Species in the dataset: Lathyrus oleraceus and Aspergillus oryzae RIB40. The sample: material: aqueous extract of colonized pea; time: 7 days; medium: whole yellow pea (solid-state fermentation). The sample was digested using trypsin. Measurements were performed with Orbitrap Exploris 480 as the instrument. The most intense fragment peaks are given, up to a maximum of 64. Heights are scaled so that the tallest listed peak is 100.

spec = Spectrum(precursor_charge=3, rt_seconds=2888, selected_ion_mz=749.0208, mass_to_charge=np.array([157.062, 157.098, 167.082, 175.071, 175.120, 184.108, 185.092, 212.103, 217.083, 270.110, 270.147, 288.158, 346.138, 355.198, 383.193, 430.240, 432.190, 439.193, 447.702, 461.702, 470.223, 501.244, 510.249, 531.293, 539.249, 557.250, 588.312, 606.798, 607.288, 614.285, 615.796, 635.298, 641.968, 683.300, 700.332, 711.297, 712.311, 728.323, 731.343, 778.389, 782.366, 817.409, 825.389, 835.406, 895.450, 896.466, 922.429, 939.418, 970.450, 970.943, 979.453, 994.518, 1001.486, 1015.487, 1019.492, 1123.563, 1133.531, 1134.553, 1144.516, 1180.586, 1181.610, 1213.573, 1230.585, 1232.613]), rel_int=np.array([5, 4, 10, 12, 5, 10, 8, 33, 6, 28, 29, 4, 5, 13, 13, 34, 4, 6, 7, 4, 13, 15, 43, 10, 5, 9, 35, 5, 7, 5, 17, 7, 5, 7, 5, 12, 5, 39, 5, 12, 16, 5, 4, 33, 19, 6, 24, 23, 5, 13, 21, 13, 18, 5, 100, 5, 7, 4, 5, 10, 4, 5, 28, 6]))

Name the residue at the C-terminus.
Arginine, written R.

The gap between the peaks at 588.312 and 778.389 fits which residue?
Difference 190.077, in line with tryptophan (W) with oxidation to kynurenine (residue mass 190.074).

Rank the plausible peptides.
SSIPGDISSGNPNPSGW[Trp->Kynurenin]GTPSAR (0.90)

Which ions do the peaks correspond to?
mz,ion
157.06,b2-H2O
157.10,internal PS-CO
167.08,internal PS-H2O
175.07,b2
175.12,y1
184.11,internal NP-CO
185.09,internal PS
212.10,internal NP
270.11,internal PGD
270.15,b3-H2O
288.16,b3
346.14,internal SSGN
355.20,internal SIPG
383.19,internal IPGD
430.24,y4
432.19,internal PSGW[Trp->Kynurenin]
470.22,internal PGDIS
501.24,y10-H2O++
510.25,y10++
531.29,y5
539.25,b6-H2O
557.25,b6
588.31,y6
606.80,y12-H2O++
607.29,y12-NH3++
615.80,y12++
778.39,y7
835.41,y8
922.43,y9
970.45,y20-H2O++
970.94,y20-NH3++
979.45,y20++
1001.49,y10-H2O
1019.49,y10
1133.53,y11
1230.59,y12

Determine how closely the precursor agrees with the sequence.
Error -0.1 ppm vs. calculated m/z 749.0208.

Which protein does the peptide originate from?
endo-1,3(4)-beta-glucanase (AO090003000825, Q2UKF8, Aspergillus oryzae), residues 346 to 368.